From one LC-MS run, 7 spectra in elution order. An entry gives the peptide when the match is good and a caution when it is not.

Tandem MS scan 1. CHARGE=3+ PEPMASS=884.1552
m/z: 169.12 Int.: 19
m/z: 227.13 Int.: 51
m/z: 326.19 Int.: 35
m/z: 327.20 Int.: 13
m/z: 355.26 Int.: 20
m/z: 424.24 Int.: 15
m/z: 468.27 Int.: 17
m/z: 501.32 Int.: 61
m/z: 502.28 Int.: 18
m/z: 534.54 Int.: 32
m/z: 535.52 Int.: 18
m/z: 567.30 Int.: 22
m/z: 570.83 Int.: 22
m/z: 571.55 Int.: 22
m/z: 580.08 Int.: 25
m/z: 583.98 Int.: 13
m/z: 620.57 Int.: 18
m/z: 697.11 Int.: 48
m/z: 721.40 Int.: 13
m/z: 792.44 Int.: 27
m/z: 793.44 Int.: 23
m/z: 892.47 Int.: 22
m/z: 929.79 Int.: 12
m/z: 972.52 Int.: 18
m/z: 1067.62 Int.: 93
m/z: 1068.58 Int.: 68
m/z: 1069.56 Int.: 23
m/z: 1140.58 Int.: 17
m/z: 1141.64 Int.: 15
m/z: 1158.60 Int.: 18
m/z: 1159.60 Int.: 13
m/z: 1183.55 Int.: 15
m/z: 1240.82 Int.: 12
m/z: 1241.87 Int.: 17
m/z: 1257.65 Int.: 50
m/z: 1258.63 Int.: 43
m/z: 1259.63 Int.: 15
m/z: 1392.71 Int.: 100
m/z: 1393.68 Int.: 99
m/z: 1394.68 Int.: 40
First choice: APPTKPEAPPATVPEVPQEIVPEKK with an M+1 precursor (90%)
Fragment matches: b2+ at 169.12 | y4+ at 501.32 | y4+ iso1 at 502.28 | y9++ at 534.54 | b12-H2O++ at 570.83 | b12++ at 580.08 | y10++ at 583.98 | b13-H2O++ at 620.57 | y12++ at 697.11 | b7+ at 721.40 | b8+ at 792.44 | y17++ at 929.79 | y9+ at 1067.62 | y9+ iso1 at 1068.58 | b12-H2O+ at 1140.58 | b12-H2O+ iso1 at 1141.64 | b12+ at 1158.60 | b12+ iso1 at 1159.60 | b13+ at 1257.65 | b13+ iso1 at 1258.63 | y12+ at 1392.71 | y12+ iso1 at 1393.68

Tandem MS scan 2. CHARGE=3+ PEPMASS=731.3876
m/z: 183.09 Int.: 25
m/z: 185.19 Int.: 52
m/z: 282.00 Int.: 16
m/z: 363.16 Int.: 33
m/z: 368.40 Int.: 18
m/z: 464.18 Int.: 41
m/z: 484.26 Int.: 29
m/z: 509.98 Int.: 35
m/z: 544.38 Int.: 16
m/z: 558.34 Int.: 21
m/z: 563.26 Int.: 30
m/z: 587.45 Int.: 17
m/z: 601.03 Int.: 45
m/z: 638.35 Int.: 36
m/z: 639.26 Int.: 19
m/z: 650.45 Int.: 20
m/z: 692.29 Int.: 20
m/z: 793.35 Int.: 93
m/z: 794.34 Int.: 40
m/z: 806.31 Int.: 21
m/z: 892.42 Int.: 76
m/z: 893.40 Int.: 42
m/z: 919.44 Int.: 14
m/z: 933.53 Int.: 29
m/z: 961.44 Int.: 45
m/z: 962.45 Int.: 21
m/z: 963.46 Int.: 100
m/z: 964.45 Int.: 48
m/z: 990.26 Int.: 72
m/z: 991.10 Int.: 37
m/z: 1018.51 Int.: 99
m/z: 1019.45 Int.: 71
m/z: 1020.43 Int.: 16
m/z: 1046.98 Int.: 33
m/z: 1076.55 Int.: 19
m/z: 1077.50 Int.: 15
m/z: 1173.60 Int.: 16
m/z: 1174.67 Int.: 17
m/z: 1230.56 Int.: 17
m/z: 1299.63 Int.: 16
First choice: VLDRPGPPEGPLAVTEVTSEK with an M+1 precursor (80%)
Fragment matches: a2+ at 185.19 | y3+ at 363.16 | b7++ at 368.40 | y4+ at 464.18 | b4+ at 484.26 | b10++ at 509.98 | b11++ at 558.34 | y5+ at 563.26 | y11++ at 587.45 | b6+ at 638.35 | b6+ iso1 at 639.26 | b13++ at 650.45 | y6+ at 692.29 | y7+ at 793.35 | y7+ iso1 at 794.34 | y8+ at 892.42 | y8+ iso1 at 893.40 | a9+ at 933.53 | b9+ at 961.44 | b9+ iso1 at 962.45 | y9+ at 963.46 | y9+ iso1 at 964.45 | y19++ at 990.26 | b10+ at 1018.51 | b10+ iso1 at 1019.45 | y20++ at 1046.98 | y10+ at 1076.55 | y10+ iso1 at 1077.50 | y11+ at 1173.60 | y12+ at 1230.56 | b13+ at 1299.63

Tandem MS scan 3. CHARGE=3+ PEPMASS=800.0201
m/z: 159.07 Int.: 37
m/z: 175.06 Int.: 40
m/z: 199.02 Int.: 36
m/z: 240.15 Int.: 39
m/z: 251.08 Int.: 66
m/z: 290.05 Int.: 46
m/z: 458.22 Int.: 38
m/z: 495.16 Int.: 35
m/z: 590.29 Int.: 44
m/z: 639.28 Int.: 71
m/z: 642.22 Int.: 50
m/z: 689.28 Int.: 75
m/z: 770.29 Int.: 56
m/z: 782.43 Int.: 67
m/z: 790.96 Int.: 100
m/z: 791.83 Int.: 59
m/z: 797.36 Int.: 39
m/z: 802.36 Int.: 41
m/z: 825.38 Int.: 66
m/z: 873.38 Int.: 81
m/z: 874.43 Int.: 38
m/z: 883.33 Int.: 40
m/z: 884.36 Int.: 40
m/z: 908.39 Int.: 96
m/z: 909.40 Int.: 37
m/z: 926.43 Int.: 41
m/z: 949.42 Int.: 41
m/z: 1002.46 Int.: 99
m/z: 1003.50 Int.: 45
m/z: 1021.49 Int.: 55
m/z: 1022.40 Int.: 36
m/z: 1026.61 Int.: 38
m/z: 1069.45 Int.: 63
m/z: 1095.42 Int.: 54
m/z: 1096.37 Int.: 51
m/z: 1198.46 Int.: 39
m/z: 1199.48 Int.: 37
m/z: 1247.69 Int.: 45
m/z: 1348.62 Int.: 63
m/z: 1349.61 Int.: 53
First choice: ETSHLAWTIC[Carbamidomethyl]EGELQM[Oxidation]TSC[Carbamidomethyl]K with an M+1 precursor (99%)
Fragment matches: imm W at 159.07 | a3+ or y2-NH3+ at 290.05 | y4+ at 495.16 | b6+ at 639.28 | y5+ at 642.22 | y6+ at 770.29 | b7+ at 825.38 | y7+ at 883.33 | b8-H2O+ at 908.39 | b8-H2O+ iso1 at 909.40 | b8+ at 926.43 | b17++ at 1002.46 | b9-H2O+ at 1021.49 | b9-H2O+ iso1 at 1022.40 | y9+ at 1069.45 | y10+ at 1198.46

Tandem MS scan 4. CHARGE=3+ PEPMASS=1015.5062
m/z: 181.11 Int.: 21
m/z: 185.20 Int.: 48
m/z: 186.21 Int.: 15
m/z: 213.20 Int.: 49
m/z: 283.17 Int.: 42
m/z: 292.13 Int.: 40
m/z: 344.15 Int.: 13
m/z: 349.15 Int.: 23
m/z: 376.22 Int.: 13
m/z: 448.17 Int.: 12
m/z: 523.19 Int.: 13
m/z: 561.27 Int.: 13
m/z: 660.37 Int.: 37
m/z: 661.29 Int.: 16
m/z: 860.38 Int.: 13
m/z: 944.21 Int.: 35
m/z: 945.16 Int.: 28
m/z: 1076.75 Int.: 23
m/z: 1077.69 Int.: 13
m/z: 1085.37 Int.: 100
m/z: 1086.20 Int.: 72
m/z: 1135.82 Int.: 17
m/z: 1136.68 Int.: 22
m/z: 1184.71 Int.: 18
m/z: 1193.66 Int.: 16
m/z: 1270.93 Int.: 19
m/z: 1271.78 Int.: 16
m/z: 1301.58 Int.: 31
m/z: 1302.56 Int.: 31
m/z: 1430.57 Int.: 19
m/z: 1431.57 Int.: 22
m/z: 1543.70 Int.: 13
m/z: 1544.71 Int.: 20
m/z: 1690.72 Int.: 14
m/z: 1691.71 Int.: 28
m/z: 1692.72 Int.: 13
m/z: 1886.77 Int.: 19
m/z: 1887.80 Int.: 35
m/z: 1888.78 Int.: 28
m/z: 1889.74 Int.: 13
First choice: VIYQGVNTPGQPVFLEGQQQ[Deamidated]SLHNKDF (25%); VIYQGVNTPGQPVFLEGQQ[Deamidated]QSLHNKDF (20%); VIYQGVNTPGQPVFLEGQ[Deamidated]QQSLHNKDF (20%); VIYQGVNTPGQ[Deamidated]PVFLEGQQQSLHNKDF (10%)
These differ only in where the modification sits.
Fragment matches (top candidate): a2+ at 185.20 | b2+ at 213.20 | b3+ at 376.22 | y4+ at 523.19 | b5+ at 561.27 | b6+ or y5+ at 660.37 | y7+ at 860.38 | y16++ at 944.21 | y19++ at 1085.37 | b21++ at 1136.68 | y23++ at 1270.93 | y11+ at 1302.56 | y12+ at 1431.57 | y13+ at 1544.71 | y14+ at 1691.71 | y14+ iso1 at 1692.72 | y16+ at 1887.80 | y16+ iso1 at 1888.78

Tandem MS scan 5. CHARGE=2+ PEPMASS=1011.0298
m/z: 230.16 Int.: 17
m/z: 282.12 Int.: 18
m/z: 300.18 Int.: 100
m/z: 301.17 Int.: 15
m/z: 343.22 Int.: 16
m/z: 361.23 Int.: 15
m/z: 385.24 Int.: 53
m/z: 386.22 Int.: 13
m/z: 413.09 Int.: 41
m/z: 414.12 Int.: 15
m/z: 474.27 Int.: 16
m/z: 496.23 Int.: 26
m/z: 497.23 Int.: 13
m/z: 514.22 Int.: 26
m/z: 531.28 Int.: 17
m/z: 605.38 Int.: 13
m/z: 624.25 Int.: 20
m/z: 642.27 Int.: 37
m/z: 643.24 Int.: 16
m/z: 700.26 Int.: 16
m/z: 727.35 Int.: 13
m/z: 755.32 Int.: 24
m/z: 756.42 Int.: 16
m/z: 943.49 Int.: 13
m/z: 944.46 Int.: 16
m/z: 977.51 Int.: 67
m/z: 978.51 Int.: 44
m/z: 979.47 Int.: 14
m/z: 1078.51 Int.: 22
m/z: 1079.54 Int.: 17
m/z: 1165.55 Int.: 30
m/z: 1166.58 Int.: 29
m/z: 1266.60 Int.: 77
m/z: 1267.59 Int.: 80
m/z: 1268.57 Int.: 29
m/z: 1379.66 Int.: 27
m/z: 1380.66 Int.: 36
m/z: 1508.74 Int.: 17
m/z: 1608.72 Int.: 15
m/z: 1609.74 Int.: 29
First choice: PSDITQITSTPTSSMLTIK (99%)
Fragment matches: b3-H2O+ at 282.12 | b3+ at 300.18 | y3-H2O+ at 343.22 | y3+ at 361.23 | a4+ at 385.24 | b4+ at 413.09 | b4+ iso1 at 414.12 | y4+ at 474.27 | b5-H2O+ at 496.23 | b5+ at 514.22 | y5+ at 605.38 | b6-H2O+ at 624.25 | b6+ at 642.27 | b6+ iso1 at 643.24 | a7+ at 727.35 | b7+ at 755.32 | b9+ at 943.49 | y9+ at 977.51 | y9+ iso1 at 978.51 | y10+ at 1078.51 | y10+ iso1 at 1079.54 | y11+ at 1165.55 | y12+ at 1266.60 | y13+ at 1379.66 | y15+ at 1608.72

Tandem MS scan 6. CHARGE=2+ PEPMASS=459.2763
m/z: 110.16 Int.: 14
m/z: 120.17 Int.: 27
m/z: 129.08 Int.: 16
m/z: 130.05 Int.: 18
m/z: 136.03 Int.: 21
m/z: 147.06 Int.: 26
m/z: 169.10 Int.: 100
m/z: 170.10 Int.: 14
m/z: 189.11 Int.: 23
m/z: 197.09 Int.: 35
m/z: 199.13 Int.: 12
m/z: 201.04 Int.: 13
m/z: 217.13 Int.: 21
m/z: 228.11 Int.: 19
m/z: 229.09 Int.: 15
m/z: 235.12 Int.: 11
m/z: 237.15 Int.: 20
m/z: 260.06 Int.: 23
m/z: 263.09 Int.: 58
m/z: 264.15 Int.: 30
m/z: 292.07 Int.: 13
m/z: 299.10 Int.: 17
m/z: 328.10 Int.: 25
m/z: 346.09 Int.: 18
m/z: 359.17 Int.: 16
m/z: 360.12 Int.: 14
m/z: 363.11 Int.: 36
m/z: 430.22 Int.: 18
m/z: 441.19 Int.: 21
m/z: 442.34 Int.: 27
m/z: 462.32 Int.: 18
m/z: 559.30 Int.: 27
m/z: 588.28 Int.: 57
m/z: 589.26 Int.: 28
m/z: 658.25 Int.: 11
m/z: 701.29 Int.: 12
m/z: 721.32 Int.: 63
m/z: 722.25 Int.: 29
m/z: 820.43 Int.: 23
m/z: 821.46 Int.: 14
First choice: PVYQAVIK (99%)
Fragment matches: y1-H2O+ at 129.08 | y1-NH3+ at 130.05 | imm Y at 136.03 | y1+ at 147.06 | a2+ at 169.10 | b2+ at 197.09 | y2+ at 260.06 | y3+ at 359.17 | b3+ at 360.12 | y4+ at 430.22 | b5+ at 559.30 | b6+ at 658.25 | y6+ at 721.32 | y6+ iso1 at 722.25 | y7+ at 820.43 | y7+ iso1 at 821.46

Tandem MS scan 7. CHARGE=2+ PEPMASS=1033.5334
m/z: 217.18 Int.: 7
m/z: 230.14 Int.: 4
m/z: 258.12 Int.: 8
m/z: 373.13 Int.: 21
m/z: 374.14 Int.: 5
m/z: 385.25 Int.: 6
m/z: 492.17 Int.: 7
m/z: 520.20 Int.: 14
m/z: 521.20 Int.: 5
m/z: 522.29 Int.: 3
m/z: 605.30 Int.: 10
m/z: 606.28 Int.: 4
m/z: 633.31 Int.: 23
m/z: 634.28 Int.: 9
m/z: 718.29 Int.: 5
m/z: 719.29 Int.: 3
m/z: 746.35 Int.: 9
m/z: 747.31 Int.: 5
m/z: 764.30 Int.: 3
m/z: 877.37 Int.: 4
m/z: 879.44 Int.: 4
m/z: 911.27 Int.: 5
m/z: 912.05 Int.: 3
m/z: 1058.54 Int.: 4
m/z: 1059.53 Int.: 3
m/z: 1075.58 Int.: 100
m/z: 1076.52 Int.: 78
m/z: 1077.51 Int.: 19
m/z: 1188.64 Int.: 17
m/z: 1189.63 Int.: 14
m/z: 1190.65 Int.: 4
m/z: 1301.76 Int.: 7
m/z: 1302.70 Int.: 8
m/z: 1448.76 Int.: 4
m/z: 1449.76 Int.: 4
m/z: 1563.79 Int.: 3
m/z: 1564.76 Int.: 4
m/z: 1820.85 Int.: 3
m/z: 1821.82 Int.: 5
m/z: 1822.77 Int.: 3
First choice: MIPC[Carbamidomethyl]DFLIPVQTQ[Deamidated]HPIR (45%); MIPC[Carbamidomethyl]DFLIPVQ[Deamidated]TQHPIR (30%); MIPC[Carbamidomethyl]DFLIPVQTQHPIR with an M+1 precursor (10%)
Fragment matches (top candidate): a2+ at 217.18 | y3+ at 385.25 | y4+ at 522.29 | y5-H2O+ at 633.31 | b6-H2O+ at 746.35 | b6-H2O+ iso1 at 747.31 | b6+ at 764.30 | b7+ at 877.37 | y15++ at 911.27 | y9-H2O+ at 1058.54 | y9+ at 1076.52 | y9+ iso1 at 1077.51 | y10+ at 1189.63 | y10+ iso1 at 1190.65 | y11+ at 1302.70 | y12+ at 1449.76 | y13+ at 1564.76 | y15+ at 1821.82 | y15+ iso1 at 1822.77

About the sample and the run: This one is from Homo sapiens. Conditions of this sample: material: skeletal muscle biopsy; clinical group: healthy (no neuromuscular disorder); extract: whole tissue protein lysate, tryptic digest. Enzymatic digestion was performed using trypsin. These are HCD spectra acquired on Orbitrap Fusion Lumos. Low-resolution MS/MS; allow 0.5 m/z on fragment masses.